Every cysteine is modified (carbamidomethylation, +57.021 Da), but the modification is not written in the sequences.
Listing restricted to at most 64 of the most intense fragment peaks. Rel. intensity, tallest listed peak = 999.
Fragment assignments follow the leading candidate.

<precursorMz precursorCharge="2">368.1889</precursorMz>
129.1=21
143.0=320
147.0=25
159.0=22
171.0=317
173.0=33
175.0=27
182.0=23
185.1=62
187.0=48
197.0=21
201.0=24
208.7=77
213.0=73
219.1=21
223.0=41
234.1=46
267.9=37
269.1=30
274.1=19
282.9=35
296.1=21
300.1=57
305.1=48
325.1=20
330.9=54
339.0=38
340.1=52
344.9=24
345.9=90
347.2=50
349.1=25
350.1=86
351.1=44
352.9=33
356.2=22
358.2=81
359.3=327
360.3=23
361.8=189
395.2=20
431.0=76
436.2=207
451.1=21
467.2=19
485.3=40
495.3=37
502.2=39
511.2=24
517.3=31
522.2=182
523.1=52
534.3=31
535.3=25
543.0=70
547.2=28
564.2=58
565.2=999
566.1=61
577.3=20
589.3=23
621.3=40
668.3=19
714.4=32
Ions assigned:
- y1-H2O+, 129.1
- a2+, 143.0
- y1+, 147.0
- b2+, 171.0
- y2+, 234.1
- b3+, 300.1
- y3+, 305.1
- precursor-H2O++, 359.3
- y4+, 436.2
- b5+, 502.2
- y5-H2O+, 547.2
- y5+, 565.2
- y5+ 13C, 566.1
- b6+, 589.3
Hits:
1) GLEMASK 99%
Elemental formula: C30H54N8O11S | Bonds covered: 5 of 6 | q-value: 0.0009 | Protein: Flagellin (HNR31_001396, A0A7W0BXJ9) | Location: 58-64 | Organism: Thermaerobacillus caldiproteolyticus | Observed mass: 734.363 Da

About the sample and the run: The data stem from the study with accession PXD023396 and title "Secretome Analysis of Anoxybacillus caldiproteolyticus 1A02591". Organism of origin: Thermaerobacillus caldiproteolyticus. Proteins were cut into peptides with trypsin. How were the spectra acquired? On LTQ Orbitrap Elite, using CID. Fragment masses are of low resolution, good to about 0.5 m/z.